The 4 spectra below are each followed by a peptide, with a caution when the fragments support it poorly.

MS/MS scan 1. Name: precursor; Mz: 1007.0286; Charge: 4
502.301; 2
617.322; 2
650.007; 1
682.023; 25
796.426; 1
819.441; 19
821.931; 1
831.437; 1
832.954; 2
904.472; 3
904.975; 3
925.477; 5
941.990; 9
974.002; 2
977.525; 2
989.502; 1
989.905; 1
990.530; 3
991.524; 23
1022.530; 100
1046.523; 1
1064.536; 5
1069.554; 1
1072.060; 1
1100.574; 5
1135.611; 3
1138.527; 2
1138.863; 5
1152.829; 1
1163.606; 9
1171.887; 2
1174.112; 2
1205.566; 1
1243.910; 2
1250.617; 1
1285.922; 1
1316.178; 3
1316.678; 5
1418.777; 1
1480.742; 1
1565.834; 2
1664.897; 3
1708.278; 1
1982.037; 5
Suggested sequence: M(ox)GLPPPPIPPPPPLSSSFGVPPPPPGIHYQHLM(ox)PPPPR
Confidence: 60%
Competing matches: something unlisted (prob. 40%)
Marked peaks: 1022.530: y18++; 682.023: y18+++; 819.441: b8; 925.477: y16++; 1982.037: b20; 1100.574: y20++; 990.530: y18-CH4SO++; 502.301: int. PPPPI; 974.002: y17++; 617.322: y16+++; 1174.112: y21++; 1069.554: y30+++; 1072.060: y19++

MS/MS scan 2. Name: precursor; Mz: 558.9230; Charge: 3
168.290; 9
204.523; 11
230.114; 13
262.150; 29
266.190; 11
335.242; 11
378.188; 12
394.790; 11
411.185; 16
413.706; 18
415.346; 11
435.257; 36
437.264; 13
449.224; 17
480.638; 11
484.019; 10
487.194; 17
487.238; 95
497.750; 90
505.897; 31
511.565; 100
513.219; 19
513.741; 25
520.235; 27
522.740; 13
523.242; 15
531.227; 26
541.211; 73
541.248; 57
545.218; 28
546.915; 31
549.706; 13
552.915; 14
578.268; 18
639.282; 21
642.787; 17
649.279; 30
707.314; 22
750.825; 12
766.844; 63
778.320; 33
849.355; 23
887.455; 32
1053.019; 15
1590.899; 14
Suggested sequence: AAPSAGSAAAAAEEEESR
Confidence: 90%
Competing matches: none found
Stretches of unproven order: P3-A5, G6-A11, S17-R18
Marked peaks: 511.565: y16+++; 766.844: y16++; 778.320: y6; 649.279: y5; 262.150: y2; 520.235: y4; 849.355: y7; 639.282: y13++; 552.915: parent-H2O+++; 230.114: int. SAA

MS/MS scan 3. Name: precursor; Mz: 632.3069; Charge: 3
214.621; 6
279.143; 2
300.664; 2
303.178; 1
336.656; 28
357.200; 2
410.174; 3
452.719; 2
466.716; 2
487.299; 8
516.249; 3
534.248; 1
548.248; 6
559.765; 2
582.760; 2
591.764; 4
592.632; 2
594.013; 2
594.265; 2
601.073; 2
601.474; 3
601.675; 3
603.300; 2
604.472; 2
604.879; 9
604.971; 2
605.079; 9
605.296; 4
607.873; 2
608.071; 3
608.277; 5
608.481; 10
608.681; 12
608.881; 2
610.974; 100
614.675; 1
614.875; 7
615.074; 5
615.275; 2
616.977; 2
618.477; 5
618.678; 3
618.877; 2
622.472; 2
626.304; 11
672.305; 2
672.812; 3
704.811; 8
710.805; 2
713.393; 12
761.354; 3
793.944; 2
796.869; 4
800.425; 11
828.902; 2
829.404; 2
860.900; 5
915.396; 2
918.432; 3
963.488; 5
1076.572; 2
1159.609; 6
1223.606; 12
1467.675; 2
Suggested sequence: RRDEDM(ox)LYSPELAQR
Confidence: 99%
Competing matches: none found
Stretches of unproven order: R1-D3, P10-E11
Marked peaks: 610.974: parent-CH4SO+++; 336.656: b5++; 713.393: y6; 1223.606: y10; 626.304: parent-H2O+++; 800.425: y7; 487.299: y4; 704.811: b11++; 214.621: b3++; 1159.609: y10-CH4SO; 548.248: b8++; 963.488: y8; 860.900: b14++; 796.869: b13++; 591.764: b9++; 761.354: b12++; 410.174: b6++; 582.760: b9-H2O++; 357.200: y6++; 279.143: b4++; 603.300: y10-H2O++; 1076.572: y9; 466.716: b7++; 1467.675: y12; 672.305: b5; 915.396: b7-NH3; 303.178: y2

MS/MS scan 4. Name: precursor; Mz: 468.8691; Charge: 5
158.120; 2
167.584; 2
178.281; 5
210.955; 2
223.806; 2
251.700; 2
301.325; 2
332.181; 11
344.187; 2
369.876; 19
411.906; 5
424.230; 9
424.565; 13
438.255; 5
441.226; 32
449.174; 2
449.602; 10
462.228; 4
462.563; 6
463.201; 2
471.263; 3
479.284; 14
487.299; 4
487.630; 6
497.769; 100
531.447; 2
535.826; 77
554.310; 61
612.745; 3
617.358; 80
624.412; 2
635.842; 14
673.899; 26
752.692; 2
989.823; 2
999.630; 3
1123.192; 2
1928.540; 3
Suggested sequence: IRPVPHSGLIYIIGHPEGEKK
Confidence: 90%
Competing matches: none found
Stretches of unproven order: I1-L9, G14-H15, P16-K21
Marked peaks: 497.769: y9++; 617.358: b11++; 535.826: b10++; 554.310: y10++; 441.226: y8++; 673.899: b12++; 369.876: y10+++; 479.284: b9++; 635.842: y11++; 424.565: y11+++ isotope; 332.181: y9+++; 449.602: b12+++; 424.230: y11+++; 487.630: b13+++ isotope; 411.906: b11+++; 487.299: b13+++; 344.187: y6++

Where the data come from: Taxonomy: Mus musculus. Protease used: trypsin. Measured on Orbitrap Fusion Lumos (CID).